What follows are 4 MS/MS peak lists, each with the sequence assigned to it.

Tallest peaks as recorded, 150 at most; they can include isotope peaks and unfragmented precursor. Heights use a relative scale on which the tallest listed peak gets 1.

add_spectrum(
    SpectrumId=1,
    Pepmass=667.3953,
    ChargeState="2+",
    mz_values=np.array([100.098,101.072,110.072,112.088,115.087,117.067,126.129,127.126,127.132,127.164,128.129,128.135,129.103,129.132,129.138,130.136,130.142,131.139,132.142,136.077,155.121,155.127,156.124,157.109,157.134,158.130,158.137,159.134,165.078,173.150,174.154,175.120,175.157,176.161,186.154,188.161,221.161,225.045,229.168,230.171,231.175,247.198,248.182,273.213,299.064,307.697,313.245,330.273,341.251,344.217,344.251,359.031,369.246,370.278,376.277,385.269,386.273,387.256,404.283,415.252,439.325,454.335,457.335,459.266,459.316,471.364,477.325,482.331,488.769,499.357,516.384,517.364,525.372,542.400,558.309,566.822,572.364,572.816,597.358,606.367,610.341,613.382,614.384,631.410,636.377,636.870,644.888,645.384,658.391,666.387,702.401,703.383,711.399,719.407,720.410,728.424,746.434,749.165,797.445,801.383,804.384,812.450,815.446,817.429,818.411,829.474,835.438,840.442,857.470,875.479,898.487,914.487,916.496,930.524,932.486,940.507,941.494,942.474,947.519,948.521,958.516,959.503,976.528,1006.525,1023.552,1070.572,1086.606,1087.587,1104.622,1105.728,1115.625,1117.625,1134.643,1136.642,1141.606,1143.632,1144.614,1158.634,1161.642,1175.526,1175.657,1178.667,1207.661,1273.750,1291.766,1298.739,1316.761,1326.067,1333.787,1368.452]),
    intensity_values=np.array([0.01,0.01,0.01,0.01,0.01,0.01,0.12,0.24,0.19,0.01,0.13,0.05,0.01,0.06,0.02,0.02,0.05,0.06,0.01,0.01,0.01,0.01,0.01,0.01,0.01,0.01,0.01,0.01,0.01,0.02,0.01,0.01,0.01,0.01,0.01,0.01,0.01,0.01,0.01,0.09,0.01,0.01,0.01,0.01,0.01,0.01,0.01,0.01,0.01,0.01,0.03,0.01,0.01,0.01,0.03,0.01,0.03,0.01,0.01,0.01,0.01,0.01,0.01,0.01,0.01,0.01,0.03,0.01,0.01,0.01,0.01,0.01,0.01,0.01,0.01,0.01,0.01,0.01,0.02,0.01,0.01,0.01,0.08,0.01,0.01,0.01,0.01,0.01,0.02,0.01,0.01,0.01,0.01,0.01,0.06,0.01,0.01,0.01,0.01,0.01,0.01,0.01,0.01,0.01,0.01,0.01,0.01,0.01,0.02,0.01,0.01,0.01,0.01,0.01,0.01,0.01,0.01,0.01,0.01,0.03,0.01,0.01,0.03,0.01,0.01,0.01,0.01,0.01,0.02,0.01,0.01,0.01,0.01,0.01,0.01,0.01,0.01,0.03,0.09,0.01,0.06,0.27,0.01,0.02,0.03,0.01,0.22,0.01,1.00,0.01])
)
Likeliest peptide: [+229.1629]-RLDNETK[+229.1629]
Certainty: 0.90
Ion assignments: y1 (376.277), y2 (477.325), y3 (606.367), y4 (720.410), y5 (835.438), y6 (948.521), b1 (386.273), b2 (499.357), b3 (614.384), b4 (728.424), b5 (857.470), b6 (958.516), y2-H2O (459.316), y4-H2O (702.401), y4-NH3 (703.383), y5-H2O (817.429), y5-NH3 (818.411), b2-NH3 (482.331), b3-NH3 (597.358), b4-NH3 (711.399), b5-NH3 (840.442), b6-H2O (940.507), b6-NH3 (941.494), a2 (471.364), a5 (829.474), a6 (930.524), precursor-H2O^2 (658.391), precursor (1333.787), Imm-R-NH3 (112.088), cleaved tag (230.171), tag reporter (126.129), tag reporter (127.126), tag reporter (127.132), tag reporter (128.129), tag reporter (128.135), tag reporter (129.132), tag reporter (129.138), tag reporter (130.136), tag reporter (130.142), tag reporter (131.139), tag reporter iso1 (132.142), cleaved tag iso1 (231.175)

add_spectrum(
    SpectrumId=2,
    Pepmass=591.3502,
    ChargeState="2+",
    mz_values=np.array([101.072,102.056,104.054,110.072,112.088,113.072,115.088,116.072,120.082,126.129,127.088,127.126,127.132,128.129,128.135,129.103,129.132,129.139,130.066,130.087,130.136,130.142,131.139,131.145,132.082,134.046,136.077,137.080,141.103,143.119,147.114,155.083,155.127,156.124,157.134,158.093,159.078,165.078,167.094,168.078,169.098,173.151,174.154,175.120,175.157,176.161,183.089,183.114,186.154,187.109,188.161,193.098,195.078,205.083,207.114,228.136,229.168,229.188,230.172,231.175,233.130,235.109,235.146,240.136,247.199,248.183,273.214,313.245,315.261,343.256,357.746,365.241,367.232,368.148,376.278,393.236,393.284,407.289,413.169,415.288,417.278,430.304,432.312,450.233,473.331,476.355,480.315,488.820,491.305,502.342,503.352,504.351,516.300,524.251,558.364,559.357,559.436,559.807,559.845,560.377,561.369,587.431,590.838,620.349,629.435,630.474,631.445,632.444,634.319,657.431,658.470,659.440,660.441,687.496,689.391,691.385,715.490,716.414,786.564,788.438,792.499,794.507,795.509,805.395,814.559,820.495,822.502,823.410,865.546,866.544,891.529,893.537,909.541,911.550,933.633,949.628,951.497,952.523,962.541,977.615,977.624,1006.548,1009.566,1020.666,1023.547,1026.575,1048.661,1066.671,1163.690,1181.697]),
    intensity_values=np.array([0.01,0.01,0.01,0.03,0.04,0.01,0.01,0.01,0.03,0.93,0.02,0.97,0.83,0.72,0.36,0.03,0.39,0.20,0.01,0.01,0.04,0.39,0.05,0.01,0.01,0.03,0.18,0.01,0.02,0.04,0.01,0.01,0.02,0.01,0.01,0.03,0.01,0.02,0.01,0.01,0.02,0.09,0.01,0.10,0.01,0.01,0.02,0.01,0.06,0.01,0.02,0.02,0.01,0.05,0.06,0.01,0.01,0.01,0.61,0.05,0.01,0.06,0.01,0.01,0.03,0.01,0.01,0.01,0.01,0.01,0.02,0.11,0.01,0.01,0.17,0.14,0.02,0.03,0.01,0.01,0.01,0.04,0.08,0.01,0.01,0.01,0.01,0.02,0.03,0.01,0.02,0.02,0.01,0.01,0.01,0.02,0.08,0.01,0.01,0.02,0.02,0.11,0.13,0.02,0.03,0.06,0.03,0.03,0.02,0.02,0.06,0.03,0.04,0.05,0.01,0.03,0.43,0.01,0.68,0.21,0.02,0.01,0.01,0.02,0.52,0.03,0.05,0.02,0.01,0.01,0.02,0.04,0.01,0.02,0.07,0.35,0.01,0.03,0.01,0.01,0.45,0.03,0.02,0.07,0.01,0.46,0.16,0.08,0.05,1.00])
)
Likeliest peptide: [+229.1629]-K[+229.1629]AGVYAD
Certainty: 0.95
Ion assignments: y1 (134.046), y2 (205.083), y3 (368.148), b1 (587.431), b2 (658.470), b3 (715.490), b4 (814.559), b5 (977.615), b6 (1048.661), b5-H2O^2 (480.315), a1 (559.436), a2 (630.474), a3 (687.496), a4 (786.564), a5 (949.628), a6 (1020.666), precursor (1181.697), int. AGV (228.136), Imm-Y (136.077), cleaved tag (230.172), tag reporter (126.129), tag reporter (127.126), tag reporter (127.132), tag reporter (128.129), tag reporter (128.135), tag reporter (129.132), tag reporter (129.139), tag reporter (130.136), tag reporter (130.142), tag reporter (131.139), tag reporter (131.145), Imm-Y iso1 (137.080), cleaved tag iso1 (231.175)

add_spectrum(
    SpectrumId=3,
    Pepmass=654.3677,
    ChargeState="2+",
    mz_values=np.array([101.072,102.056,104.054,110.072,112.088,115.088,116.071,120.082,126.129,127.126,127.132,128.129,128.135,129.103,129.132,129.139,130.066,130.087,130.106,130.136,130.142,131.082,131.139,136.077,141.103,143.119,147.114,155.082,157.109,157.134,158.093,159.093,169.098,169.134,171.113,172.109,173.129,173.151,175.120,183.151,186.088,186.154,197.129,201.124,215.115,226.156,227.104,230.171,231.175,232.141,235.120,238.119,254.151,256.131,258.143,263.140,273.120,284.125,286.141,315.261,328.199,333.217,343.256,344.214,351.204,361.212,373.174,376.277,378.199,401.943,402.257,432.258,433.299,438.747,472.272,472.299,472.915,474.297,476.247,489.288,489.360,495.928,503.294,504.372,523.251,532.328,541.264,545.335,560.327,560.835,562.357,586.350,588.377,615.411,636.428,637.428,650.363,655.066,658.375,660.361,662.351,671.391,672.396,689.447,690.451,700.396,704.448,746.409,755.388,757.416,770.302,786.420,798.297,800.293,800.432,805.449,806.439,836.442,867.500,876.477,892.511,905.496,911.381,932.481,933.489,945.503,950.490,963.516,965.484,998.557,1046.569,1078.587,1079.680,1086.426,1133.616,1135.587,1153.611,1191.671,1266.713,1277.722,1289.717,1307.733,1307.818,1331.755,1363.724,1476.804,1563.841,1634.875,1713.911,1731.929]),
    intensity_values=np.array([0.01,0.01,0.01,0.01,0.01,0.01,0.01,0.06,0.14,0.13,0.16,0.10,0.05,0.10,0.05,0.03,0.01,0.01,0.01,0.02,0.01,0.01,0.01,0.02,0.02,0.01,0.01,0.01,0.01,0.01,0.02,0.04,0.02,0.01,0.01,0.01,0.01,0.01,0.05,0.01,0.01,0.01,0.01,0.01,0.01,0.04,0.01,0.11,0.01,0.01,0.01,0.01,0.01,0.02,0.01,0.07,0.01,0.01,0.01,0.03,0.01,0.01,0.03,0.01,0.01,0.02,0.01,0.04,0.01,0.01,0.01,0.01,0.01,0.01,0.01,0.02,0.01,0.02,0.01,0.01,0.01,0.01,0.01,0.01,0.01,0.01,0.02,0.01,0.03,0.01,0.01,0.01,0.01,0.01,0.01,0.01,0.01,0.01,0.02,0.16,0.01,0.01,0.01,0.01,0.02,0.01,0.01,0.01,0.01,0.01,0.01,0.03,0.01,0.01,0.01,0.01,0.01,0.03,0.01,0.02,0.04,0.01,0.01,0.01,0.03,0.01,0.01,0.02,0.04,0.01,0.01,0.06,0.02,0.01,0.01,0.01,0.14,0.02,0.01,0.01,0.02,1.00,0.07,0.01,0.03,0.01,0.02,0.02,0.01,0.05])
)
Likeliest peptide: [+229.1629]-IEWFASLGR
Certainty: 0.99
Ion assignments: y1 (175.120), y2 (232.141), y4 (432.258), y5 (503.294), y6 (650.363), y7 (836.442), y8 (965.484), b1 (343.256), b2 (472.299), b3 (658.375), b4 (805.449), b5 (876.477), b6 (963.516), b8 (1133.616), y1-H2O (157.109), y1-NH3 (158.093), y2-NH3 (215.115), y3-NH3 (328.199), b6-H2O (945.503), a1 (315.261), precursor (1307.733), Imm-E (102.056), Imm-R-NH3 (112.088), Imm-F (120.082), Imm-W (159.093), cleaved tag (230.171), tag reporter (126.129), tag reporter (127.126), tag reporter (127.132), tag reporter (128.129), tag reporter (128.135), tag reporter (129.132), tag reporter (129.139), tag reporter (130.136), tag reporter (130.142), tag reporter (131.139), cleaved tag iso1 (231.175)

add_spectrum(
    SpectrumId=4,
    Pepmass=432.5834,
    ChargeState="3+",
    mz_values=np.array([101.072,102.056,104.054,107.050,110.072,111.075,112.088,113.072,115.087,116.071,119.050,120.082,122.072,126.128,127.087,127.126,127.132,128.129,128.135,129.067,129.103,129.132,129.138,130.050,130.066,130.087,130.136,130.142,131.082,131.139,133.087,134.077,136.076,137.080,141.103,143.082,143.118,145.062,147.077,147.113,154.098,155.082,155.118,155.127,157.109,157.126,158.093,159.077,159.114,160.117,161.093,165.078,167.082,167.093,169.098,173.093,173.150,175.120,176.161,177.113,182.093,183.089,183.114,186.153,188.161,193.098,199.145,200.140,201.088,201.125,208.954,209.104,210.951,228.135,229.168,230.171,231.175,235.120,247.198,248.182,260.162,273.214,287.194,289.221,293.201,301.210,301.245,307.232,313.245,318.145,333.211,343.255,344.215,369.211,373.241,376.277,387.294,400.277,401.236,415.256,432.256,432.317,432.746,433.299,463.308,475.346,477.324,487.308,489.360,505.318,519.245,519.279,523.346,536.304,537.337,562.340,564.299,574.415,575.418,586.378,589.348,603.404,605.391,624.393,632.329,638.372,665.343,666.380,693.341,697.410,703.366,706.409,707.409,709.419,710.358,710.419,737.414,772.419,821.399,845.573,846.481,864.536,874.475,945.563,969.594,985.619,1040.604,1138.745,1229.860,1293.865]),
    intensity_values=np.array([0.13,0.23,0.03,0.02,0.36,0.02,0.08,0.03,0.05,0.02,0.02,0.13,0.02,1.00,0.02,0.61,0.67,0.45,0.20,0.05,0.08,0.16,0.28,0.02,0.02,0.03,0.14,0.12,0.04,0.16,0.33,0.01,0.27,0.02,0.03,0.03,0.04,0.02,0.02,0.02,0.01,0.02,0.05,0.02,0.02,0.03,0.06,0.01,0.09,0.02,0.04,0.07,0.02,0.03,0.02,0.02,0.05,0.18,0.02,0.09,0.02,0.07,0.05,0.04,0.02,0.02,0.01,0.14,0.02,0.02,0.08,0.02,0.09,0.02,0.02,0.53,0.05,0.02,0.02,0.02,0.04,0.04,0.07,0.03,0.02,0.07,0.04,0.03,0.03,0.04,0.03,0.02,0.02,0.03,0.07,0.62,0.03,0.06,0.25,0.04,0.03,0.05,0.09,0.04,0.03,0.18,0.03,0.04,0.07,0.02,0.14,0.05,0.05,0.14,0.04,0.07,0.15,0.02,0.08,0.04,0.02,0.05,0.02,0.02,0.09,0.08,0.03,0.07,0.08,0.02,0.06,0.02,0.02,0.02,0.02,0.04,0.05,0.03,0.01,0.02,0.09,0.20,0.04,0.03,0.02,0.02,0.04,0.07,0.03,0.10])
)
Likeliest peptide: [+229.1629]-GNYEQVK[+229.1629]
Certainty: 0.99
Ion assignments: y1 (376.277), y2 (475.346), y3 (603.404), b1 (287.194), b2 (401.236), b3 (564.299), b4 (693.341), b5 (821.399), y3-NH3 (586.378), a2 (373.241), a3 (536.304), Imm-Q (101.072), Imm-E (102.056), Imm-Y (136.076), cleaved tag (230.171), tag reporter (126.128), tag reporter (127.126), tag reporter (127.132), tag reporter (128.129), tag reporter (128.135), tag reporter (129.132), tag reporter (129.138), tag reporter (130.136), tag reporter (130.142), tag reporter (131.139), Imm-Y iso1 (137.080), cleaved tag iso1 (231.175)

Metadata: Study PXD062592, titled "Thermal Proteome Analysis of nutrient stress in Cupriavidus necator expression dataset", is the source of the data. This one is from Cupriavidus necator H16. Protease: trypsin. Instrument of acquisition: Q Exactive. Multiply charged fragments may be listed at their singly charged m/z, since the data were charge-deconvoluted.